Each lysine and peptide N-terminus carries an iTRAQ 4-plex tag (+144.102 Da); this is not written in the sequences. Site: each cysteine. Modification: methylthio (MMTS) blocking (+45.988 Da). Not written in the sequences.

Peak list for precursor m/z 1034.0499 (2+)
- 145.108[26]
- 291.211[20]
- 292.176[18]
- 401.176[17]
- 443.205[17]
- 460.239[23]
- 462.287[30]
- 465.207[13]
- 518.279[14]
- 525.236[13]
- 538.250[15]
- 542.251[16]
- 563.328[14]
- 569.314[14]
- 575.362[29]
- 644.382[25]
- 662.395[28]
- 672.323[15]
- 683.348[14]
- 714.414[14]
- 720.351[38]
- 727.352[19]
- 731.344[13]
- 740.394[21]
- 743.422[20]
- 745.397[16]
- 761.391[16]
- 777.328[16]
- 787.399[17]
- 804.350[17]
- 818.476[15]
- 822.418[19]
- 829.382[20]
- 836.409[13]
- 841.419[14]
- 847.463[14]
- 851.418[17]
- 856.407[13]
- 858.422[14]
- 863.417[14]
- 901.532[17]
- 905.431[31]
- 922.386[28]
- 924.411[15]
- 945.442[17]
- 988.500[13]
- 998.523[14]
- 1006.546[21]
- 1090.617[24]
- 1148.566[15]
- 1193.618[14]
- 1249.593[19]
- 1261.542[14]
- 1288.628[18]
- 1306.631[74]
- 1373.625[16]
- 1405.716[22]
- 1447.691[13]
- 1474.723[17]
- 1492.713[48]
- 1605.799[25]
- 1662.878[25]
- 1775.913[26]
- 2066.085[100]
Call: FLGLSVGTIISDLSSEER
Probability correct: 0.99
Formula: C88[13C]3H151N22[15N]O31
Monoisotopic mass: 2066.1017 Da
Precursor mass error: -8.0 ppm
Share of listed intensity explained: 37%
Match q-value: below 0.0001
Protein: Protein translocase subunit SecA (secA, B5ELD9)
Measured neutral mass: 2066.085 Da
Order not shown by the fragments: I9-D12, L13-R18
Annotation:
- 145.108: intact tag
- 292.176: b1
- 462.287: b3
- 575.362: b4
- 644.382: b5-H2O
- 662.395: b5
- 720.351: y6
- 818.476: b7
- 901.532: b8-H2O
- 1148.566: y10
- 1288.628: y12-H2O
- 1306.631: y12
- 1405.716: y13
- 1474.723: y14-H2O
- 1492.713: y14
- 1605.799: y15
- 1662.878: y16
- 1775.913: y17

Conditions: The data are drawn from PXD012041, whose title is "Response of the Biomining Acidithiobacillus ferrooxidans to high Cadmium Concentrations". Sample from Acidithiobacillus ferrooxidans ATCC 53993. Recorded for this sample: strain: ATCC 53993; material: cells; itraq mix: control (114), adapted to 100 mM CdSO4 (115), 60 min shock in 75 mM CdSO4 (116). The proteins had been digested by trypsin. Spectra from TripleTOF 5600.